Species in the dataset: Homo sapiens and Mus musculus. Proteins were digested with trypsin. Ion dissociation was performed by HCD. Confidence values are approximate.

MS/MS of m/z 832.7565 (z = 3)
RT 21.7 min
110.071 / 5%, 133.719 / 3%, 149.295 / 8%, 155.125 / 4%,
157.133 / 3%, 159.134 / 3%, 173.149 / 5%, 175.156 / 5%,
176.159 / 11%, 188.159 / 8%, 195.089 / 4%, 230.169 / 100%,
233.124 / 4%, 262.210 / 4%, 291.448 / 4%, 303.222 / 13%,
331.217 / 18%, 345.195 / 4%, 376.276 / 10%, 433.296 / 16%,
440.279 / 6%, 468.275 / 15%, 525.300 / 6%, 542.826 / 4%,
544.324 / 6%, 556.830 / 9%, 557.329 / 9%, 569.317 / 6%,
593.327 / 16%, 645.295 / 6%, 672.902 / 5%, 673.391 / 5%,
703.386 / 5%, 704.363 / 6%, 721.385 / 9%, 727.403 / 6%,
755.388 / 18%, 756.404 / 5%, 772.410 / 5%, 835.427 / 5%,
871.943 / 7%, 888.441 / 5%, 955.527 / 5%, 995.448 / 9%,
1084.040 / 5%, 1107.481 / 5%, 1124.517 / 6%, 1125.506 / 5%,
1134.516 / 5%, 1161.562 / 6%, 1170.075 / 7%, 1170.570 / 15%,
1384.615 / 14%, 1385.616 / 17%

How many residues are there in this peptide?
It contains 15 residues.

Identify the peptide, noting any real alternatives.
[TMT6plex]-THTGEK[TMT6plex]PYEC[Carbamidomethyl]NQC[Carbamidomethyl]GK[TMT6plex] (high, 99%)

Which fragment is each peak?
[(110.07, "imm(H)"), (230.17, "tag ion"), (303.22, "a1"), (331.22, "b1"), (376.28, "y1"), (433.30, "y2"), (440.28, "a2"), (468.28, "b2"), (556.83, "b6(2+)"), (557.33, "b6(2+) 13C"), (593.33, "y3"), (704.36, "y4-NH3"), (721.39, "y4"), (755.39, "b5"), (835.43, "y5"), (888.44, "b11(2+)"), (1107.48, "y7-NH3"), (1384.62, "y9"), (1385.62, "y9 13C")]